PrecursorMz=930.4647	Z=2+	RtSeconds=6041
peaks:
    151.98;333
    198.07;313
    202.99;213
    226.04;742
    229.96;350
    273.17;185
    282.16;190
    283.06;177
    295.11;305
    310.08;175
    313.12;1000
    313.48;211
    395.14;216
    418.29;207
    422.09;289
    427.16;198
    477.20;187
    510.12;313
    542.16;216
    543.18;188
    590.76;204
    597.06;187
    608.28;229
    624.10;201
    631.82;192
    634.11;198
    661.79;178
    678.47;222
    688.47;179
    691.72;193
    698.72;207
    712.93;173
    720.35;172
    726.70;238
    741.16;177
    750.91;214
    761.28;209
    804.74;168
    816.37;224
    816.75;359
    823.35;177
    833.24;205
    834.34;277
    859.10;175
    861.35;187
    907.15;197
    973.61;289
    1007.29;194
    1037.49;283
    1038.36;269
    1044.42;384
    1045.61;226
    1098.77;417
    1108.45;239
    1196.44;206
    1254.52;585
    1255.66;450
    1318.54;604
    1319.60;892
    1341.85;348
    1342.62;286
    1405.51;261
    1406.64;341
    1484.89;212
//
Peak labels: 310.08 = y2, 510.12 = y4, 833.24 = y7, 1037.49 = y9, 1108.45 = y10, 1318.54 = y12, 1405.51 = y13, 229.96 = b2, 542.16 = b5, 823.35 = b8, 816.37 = y7-NH3, 427.16 = a4
Proposed peptide: NDPQSPIAGM(ox)PILEAYK
Certainty: 90%
Modified residues: oxidation on M10
Theoretical neutral mass: 1858.9135 Da
Cleavages seen: 8 of 16
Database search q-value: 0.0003
Taxon: Cupriavidus necator

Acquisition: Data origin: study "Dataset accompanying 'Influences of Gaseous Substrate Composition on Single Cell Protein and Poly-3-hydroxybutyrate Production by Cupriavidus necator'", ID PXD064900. Organism: Cupriavidus necator H16. Cupriavidus necator was grown in bioreactors on different H2:CO2 gas ratios (1:1, 3:1, 8:1) to study single cell protein and PHB production. Cell pellets were sampled on days 0, 1 and 7 for label-free proteomics to compare protein expression across gas ratios and time. The sample: strain: H16 (ATCC 17699); material: cell pellet; medium: defined minimal medium DSM 55 modified. Enzyme: trypsin. These spectra were measured on Orbitrap Fusion Lumos. Fragment masses are of low resolution, good to about 0.5 m/z.